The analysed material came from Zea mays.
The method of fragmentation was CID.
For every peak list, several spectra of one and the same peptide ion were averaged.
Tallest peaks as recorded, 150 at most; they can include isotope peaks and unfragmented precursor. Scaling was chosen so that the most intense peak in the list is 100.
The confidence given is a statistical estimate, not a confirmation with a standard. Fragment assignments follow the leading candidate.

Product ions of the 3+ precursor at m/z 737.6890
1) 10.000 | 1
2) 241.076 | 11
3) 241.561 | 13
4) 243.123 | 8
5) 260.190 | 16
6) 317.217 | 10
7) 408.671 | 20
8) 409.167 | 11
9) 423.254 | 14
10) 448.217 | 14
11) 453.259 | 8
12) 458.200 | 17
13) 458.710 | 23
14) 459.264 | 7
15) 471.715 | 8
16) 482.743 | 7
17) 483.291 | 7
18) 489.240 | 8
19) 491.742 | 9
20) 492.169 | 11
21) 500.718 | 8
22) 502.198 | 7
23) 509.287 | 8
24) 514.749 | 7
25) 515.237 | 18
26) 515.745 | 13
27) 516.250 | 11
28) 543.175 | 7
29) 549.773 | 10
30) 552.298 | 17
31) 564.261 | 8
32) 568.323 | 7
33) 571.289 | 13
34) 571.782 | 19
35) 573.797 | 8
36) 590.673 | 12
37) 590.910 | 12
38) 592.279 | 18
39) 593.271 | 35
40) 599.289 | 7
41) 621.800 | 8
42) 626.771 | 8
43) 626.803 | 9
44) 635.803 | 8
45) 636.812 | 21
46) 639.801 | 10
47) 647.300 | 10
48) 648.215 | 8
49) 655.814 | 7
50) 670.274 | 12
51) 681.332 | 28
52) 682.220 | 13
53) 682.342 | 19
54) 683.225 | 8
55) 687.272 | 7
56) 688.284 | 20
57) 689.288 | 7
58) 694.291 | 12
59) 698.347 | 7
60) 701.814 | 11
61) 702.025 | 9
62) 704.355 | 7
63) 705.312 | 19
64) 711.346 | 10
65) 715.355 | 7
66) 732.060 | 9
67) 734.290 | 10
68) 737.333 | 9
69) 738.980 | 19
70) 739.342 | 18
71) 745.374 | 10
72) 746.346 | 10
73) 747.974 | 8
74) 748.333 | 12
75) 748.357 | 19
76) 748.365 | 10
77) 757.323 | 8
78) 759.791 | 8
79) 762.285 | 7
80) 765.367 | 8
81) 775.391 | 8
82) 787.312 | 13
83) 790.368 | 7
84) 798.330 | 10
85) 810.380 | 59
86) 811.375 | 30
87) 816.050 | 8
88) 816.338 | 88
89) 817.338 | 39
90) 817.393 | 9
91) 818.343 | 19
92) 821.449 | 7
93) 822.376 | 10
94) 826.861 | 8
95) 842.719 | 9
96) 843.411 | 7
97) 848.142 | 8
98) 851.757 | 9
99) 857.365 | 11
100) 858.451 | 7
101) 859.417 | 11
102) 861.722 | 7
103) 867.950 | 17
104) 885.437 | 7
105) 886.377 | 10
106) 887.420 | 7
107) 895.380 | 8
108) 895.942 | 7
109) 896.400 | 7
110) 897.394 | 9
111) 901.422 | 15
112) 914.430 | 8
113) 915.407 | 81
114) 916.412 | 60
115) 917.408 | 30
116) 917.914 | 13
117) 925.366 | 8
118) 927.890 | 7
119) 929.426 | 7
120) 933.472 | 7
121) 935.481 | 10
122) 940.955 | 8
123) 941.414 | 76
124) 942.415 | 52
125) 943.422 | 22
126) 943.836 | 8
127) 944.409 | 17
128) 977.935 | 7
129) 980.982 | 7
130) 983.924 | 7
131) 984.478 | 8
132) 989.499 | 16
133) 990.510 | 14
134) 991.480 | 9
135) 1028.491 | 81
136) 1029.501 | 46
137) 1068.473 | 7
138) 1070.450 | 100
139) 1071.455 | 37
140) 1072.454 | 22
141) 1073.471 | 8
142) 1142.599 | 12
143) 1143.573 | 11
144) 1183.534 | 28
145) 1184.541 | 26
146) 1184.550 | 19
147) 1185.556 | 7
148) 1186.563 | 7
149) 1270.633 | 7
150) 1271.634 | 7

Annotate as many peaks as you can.
260.190 y_2, 408.671 b_6^2, 409.167 b_6^2 M+1, 423.254 y_3, 458.200 b_7^2, 502.198 b_4, 514.749 b_8^2, 552.298 y_4, 571.289 b_9^2, 592.279 y_9^2, 626.803 b_10-H2O^2, 635.803 b_10^2, 639.801 y_10-H2O^2, 670.274 b_5-H2O, 681.332 y_5, 682.342 y_5 M+1, 688.284 b_5, 689.288 b_5 M+1, 698.347 y_11^2, 757.323 b_12-NH3^2, 798.330 b_6-H2O, 810.380 y_6, 811.375 y_6 M+1, 816.338 b_6, 817.338 b_6 M+1, 818.343 b_6 M+2, 886.377 b_14-NH3^2, 887.420 a_7, 897.394 b_7-H2O, 915.407 b_7, 916.412 b_7 M+1, 917.408 b_7 M+2, 941.414 y_7, 942.415 y_7 M+1, 943.422 y_7 M+2, 1028.491 b_8, 1029.501 b_8 M+1, 1070.450 y_8, 1071.455 y_8 M+1, 1072.454 y_8 M+2, 1073.471 y_8 M+3, 1183.534 y_9, 1184.541 y_9 M+1, 1184.550 y_9 M+1, 1185.556 y_9 M+2, 1186.563 y_9 M+3, 1270.633 b_10, 1271.634 b_10 M+1

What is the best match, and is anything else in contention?
KEEDWQVLLEMEEEYIK
Confidence: near certain

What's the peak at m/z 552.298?
m/z: 552.298 | Ion: y_4 | Description: the last 4 residues (EYIK), charge 1+

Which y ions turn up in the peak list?
y2, y3, y4, y5, y6, y7, y8, y9 and y11.